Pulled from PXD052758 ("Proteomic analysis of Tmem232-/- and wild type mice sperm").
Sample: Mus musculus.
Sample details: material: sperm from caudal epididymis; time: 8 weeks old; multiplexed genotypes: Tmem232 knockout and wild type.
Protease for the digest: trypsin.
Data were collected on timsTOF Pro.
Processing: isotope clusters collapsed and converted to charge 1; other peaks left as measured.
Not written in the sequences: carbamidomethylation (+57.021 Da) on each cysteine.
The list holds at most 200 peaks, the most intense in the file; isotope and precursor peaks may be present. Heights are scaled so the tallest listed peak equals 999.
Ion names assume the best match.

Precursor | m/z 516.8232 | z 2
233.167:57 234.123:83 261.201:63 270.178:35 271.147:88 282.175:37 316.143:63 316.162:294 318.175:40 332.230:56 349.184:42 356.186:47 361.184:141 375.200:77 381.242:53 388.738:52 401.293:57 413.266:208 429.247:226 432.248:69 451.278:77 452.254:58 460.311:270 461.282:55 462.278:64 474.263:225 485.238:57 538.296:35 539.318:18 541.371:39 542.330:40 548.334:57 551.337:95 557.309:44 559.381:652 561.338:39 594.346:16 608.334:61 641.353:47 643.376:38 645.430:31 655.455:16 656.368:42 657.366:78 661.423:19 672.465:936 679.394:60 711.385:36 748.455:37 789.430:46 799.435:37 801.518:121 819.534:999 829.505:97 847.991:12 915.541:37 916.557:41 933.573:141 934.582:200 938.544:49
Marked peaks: [(361.18, "b(3)"), (375.20, "internal NFL"), (460.31, "y(4)"), (474.26, "b(4)"), (541.37, "y(5)-H2O"), (559.38, "y(5)"), (672.47, "y(6)"), (801.52, "y(7)-H2O"), (819.53, "y(7)"), (916.56, "y(8)-NH3"), (933.57, "y(8)")]
Proposed peptides: {"VNFLVSLLK": "very strong, 99%"}
Calculated mass: 1031.6379 Da
Precursor mass error: -5.9 ppm
Cleavages seen: 5 of 8
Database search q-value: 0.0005
Organism: Mus musculus
Residues the ladder does not order: S6-K9